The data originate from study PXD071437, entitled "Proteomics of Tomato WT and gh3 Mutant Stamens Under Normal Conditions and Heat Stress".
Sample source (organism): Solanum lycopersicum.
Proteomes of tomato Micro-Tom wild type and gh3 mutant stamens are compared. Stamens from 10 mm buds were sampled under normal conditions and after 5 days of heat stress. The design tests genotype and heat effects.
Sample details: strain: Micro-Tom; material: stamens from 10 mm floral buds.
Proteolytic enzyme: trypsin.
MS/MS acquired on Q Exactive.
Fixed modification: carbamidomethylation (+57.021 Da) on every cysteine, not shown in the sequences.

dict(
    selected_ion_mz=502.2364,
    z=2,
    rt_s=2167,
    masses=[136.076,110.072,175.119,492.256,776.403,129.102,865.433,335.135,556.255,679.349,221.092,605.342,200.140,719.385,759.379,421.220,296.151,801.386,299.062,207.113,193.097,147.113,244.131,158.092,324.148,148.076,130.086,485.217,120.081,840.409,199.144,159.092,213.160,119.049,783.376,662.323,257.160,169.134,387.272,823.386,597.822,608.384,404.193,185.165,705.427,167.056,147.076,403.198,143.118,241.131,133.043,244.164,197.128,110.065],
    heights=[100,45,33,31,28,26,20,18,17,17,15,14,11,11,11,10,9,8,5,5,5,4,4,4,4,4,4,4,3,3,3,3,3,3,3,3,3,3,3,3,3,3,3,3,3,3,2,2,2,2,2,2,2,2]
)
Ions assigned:
175.12	y1 +R
485.22	y3 +YM[Oxidation]
556.26	y4 +A
783.38	y6 +NI
840.41	y7 +G
221.09	b2 +YG
335.14	b3 +N
158.09	y1-NH3
421.22	y3-CH4SO
492.26	y4-CH4SO
605.34	y5-CH4SO
719.39	y6-CH4SO
776.40	y7-CH4SO
193.10	a2
136.08	Y immonium
Possible sequences:
* YGNIAYM[Oxidation]R (99%)
Calculated mass: 1002.4593 Da; Mass error: -1.0 ppm; Bond coverage: 6 of 7; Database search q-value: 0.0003; Protein: Aminotransferase class I/classII large domain-containing protein (LOC101252192, A0A3Q7HVG8); Position in protein: 210-217; Protein's organism: Solanum lycopersicum; Precursor neutral mass: 1002.458 Da